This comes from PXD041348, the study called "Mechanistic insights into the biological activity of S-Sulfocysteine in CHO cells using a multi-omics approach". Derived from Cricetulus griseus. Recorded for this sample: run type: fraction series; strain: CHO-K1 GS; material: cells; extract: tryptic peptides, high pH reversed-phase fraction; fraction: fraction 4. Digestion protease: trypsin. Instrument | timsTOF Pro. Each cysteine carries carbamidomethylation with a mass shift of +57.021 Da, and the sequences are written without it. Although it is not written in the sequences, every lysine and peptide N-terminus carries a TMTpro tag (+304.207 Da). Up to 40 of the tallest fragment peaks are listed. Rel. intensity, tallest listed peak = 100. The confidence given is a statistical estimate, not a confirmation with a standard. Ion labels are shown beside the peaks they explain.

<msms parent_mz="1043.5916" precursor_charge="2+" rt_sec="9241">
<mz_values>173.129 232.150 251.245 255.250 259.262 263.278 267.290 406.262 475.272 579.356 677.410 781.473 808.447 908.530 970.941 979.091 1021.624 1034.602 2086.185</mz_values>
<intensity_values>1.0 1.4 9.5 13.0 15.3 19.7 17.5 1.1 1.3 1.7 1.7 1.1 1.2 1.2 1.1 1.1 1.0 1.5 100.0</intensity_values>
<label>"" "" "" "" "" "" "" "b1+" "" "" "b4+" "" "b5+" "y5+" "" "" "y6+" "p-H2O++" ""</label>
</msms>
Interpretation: TTAVMWALQTVEK
Conf.: 90%
PTMs: only the fixed ones
Elemental formula: C82[13C]14H158N18[15N]4O26S
Calculated mass: 2085.1789 Da
Bond coverage: 5 of 12
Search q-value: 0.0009